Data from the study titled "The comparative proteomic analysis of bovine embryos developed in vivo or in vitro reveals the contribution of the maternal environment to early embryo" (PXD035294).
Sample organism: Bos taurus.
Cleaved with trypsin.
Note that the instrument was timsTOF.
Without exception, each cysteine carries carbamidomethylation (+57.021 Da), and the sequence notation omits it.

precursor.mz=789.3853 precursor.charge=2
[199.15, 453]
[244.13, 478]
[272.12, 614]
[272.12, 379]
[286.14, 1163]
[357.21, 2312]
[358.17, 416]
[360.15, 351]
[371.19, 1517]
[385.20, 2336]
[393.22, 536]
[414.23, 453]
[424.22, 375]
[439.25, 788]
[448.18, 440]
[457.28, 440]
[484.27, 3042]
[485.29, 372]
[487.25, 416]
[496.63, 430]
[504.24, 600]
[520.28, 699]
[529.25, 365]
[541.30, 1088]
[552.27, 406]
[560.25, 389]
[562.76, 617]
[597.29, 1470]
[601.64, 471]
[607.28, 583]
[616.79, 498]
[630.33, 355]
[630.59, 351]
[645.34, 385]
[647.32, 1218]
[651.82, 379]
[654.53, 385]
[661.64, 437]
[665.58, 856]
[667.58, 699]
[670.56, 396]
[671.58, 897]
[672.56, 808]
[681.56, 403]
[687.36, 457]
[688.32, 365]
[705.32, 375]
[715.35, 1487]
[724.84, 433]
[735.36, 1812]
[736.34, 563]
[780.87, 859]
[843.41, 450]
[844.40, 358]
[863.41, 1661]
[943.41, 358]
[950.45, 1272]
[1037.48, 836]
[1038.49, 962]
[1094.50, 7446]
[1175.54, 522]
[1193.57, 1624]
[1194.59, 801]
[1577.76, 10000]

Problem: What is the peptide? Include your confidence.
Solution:
- IGDVVGSSGASQQTSGK (99%)

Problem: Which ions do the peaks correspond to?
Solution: {"1577.76": "parent+", "1094.50": "y12+", "484.27": "b5+", "385.20": "b4+", "357.21": "a4+", "735.36": "y7+", "863.41": "y9+", "1193.57": "y13+", "371.19": "int GDVV", "715.35": "b8+", "597.29": "y13++", "950.45": "y10+", "286.14": "b3+", "541.30": "b6+", "1038.49": "y11+ iso1", "780.87": "parent-NH3++", "1037.48": "y11+", "1175.54": "y13-H2O+", "244.13": "int VGS", "687.36": "a8+", "843.41": "b10+", "358.17": "int QQT", "272.12": "int GDV", "630.33": "y6-H2O+"}

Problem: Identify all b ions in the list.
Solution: b3, b4, b5, b6, b8 and b10.